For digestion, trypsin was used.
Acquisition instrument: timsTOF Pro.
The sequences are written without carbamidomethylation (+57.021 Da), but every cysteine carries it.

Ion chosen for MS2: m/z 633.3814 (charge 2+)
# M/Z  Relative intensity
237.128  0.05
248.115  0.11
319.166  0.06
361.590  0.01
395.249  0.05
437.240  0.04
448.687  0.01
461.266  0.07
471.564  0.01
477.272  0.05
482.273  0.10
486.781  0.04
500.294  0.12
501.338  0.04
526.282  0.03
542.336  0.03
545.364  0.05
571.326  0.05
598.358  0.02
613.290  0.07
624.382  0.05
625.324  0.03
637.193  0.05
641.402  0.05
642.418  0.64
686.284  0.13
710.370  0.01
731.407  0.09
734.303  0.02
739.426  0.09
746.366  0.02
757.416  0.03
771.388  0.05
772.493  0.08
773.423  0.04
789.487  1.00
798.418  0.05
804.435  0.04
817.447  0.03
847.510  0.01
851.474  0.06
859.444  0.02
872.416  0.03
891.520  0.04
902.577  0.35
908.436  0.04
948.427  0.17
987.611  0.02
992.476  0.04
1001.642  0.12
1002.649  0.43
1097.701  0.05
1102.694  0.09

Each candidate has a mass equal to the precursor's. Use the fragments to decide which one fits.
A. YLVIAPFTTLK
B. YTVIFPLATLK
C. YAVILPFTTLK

B
Count of matched b and y ions: 1 for A, 8 for B and 1 for C.

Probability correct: 99%
Ions assigned: 789.487 [y7] | 642.418 [y6] | 902.577 [y8] | 1001.642 [y9] | 1102.694 [y10] | 624.382 [p-H2O 2+] | 395.249 [y7 2+] | 477.272 [b4] | 237.128 [a2] | 545.364 [y5]